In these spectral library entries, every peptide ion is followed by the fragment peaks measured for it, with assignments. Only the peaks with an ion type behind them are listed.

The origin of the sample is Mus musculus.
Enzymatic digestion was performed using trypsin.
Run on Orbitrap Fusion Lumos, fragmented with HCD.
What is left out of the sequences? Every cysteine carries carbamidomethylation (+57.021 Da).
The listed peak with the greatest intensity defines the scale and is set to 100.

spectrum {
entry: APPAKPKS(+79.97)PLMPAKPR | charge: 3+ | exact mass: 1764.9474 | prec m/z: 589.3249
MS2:
[169.0968, 37] b2
[175.1186, 8] y1
[200.1385, 8] int(AK)
[226.1549, 19] int(KP)
[272.1716, 15] y2
[284.6815, 18] y5++
[297.1921, 15] int(PAK)
[394.2466, 10] int(PPAK)
[455.2729, 7] y8++
[471.3050, 6] y4
[489.7802, 8] y9-H3PO4++
[522.3395, 10] int(PAKPK)
[565.6449, 27] y15+++
[568.3573, 100] y5
[602.3584, 15] y11-H3PO4++
[651.3443, 17] y11++
[666.4045, 9] y12-H3PO4++
[699.3972, 29] y6
[715.3895, 7] y12++
[750.4490, 75] y14-H3PO4++
[759.4553, 14] b8-H3PO4
[799.4383, 67] y14++
[909.5346, 38] y8
[978.5551, 24] y9-H3PO4
[1203.7002, 16] y11-H3PO4
[1301.6780, 10] y11
}
How sure: 99%